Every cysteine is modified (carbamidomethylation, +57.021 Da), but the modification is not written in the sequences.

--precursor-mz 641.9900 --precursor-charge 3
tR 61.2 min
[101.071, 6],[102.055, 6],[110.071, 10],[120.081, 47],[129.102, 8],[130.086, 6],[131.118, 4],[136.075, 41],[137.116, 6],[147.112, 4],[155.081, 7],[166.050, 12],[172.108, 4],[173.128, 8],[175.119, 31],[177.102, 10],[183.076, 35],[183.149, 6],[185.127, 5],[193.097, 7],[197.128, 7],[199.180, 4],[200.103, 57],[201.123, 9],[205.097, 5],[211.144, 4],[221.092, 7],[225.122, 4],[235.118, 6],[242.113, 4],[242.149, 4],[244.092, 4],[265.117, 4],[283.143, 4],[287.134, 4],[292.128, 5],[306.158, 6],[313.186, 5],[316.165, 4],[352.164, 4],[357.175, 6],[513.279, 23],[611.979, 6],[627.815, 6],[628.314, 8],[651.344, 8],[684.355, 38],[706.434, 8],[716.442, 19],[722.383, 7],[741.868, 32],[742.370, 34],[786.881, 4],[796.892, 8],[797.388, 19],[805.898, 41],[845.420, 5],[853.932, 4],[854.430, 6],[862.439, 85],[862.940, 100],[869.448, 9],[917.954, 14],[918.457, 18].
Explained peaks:
mz,ion
175.119,y1 +R
651.344,y5
722.383,y6 +A
869.448,y7 +F
513.279,y8^2 +R
627.815,y10^2 +ND
684.355,y11^2 +L
741.868,y12^2 +D
805.898,y13^2 +Q
862.439,y14^2 +L
200.103,b2 +AQ
313.186,b3 +L
287.134,y2-17
796.892,y13-18^2
797.388,y13-17^2
853.932,y14-17^2
917.954,y15-17^2
183.076,b2-17
172.108,a2
242.149,internal QL
244.092,internal QD
357.175,internal LQD
101.071,imm(Q)
102.055,imm(E)
120.081,imm(F)
628.314,y10^2 M+1
742.370,y12^2 M+1
854.430,y14-17^2 M+1
862.940,y14^2 M+1
918.457,y15-17^2 M+1
ID: AQLQDLNDRFASFIER with an M+1 precursor
Confidence: probable, 90%
Other contenders: -
Modifications: none; Elemental formula: C84H131N25O27; Share of listed intensity explained: 73%; Bonds covered: 10 of 15; Species: Homo sapiens; Precursor neutral mass: 1922.948 Da (M+1 peak); Order taken from the database: A1-Q2, N7-D8, S12-E15

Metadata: Sample from Homo sapiens. Protease for the digest: trypsin. The technique used to fragment the peptides was HCD.